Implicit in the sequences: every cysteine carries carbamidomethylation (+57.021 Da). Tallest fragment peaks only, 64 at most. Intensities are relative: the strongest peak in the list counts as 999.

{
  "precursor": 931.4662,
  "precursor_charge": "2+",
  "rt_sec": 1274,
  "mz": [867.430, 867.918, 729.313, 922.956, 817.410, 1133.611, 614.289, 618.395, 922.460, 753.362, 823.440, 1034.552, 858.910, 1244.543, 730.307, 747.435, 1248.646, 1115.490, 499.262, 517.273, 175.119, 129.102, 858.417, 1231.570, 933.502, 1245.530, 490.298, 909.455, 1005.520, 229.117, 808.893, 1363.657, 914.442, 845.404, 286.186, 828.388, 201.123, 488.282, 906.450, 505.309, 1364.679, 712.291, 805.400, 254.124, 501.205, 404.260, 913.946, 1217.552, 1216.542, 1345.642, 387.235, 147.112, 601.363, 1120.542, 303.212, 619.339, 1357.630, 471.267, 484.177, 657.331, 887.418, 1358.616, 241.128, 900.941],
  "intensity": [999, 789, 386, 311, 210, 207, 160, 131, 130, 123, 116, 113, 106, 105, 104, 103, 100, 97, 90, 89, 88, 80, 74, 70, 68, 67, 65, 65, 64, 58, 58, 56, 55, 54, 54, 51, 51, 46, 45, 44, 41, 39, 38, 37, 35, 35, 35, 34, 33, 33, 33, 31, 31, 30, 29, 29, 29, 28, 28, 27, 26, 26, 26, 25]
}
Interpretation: VENRDDVTGEELTTRK
Match confidence: high, 99%
Modified residues: none
Molecular formula: C75H128N24O31
Monoisotopic mass: 1860.9177 Da
Matched intensity: 49%
Cleavages seen: 12 of 15
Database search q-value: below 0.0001
From protein: Adenylate kinase (adk, B4F1Q2)
Protein positions: 142-157
Observed mass: 1860.918 Da
Residues the ladder does not order: V1-E2, N3-R4, G9-E10
Peak labels: 729.313: b6, 922.956: prec-NH3++, 817.410: y14++, 1133.611: y10, 614.289: b5, 618.395: y5, 922.460: prec-H2O++, 1034.552: y9, 1244.543: b11, 747.435: y6, 1248.646: y11, 1115.490: b10, 499.262: b4, 129.102: y1-H2O, 858.417: b15++, 933.502: y8, 229.117: b2, 808.893: y14-NH3++, 1363.657: y12, 286.186: y2-NH3, 828.388: b7, 201.123: a2, 488.282: y4-NH3, 505.309: y4, 712.291: b6-NH3, 501.205: internal-NRDD, 404.260: y3, 1217.552: a11 13C, 1216.542: a11, 1345.642: y12-H2O, 387.235: y3-NH3, 147.112: y1, 601.363: y5-NH3, 303.212: y2, 1357.630: b12, 471.267: a4

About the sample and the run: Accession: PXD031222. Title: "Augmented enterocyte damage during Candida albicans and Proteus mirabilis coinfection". The study covers Candida albicans and Proteus mirabilis HI4320. Sample conditions: strain: HI4320; medium: KBM cell culture medium; treatment: none (unconditioned medium); time: 5 h. Protease for the digest: trypsin. The data come from Q Exactive HF.